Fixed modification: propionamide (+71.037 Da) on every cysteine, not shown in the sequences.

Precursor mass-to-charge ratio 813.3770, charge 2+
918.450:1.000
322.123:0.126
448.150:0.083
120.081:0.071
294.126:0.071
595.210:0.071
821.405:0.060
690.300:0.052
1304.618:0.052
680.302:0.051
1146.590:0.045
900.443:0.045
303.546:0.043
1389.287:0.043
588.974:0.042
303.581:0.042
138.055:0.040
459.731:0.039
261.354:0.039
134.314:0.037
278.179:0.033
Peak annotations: 821.405 -> y9, 918.450 -> y10, 459.731 -> y10++, 1304.618 -> y14, 322.123 -> b2, 595.210 -> b5, 900.443 -> y10-H2O, 690.300 -> b6-H2O, 294.126 -> a2, 448.150 -> int CGTD, 120.081 -> immonium F
First choice: FCGTDIPPSGSTTGSK
Probability: 90%
Chemical formula: C68H108N18O26S | Calculated mass: 1624.7403 Da | Precursor error: -0.5 ppm | Intensity explained: 80% | Bonds covered: 4 of 15 | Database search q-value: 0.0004 | Protein: Cubilin (CUBN, F1MKV7) | Protein's organism: Bos taurus | Residues whose order the peaks leave open: F1-C2, G3-D5, P8-K16

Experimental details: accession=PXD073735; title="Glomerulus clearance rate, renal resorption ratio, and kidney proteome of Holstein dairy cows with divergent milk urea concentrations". Species: Bos taurus. Sample details: strain: German Holstein; material: kidney cortex and medulla; medium: total mixed ration, 15% crude protein. Digested with trypsin. MS used: Q Exactive HF.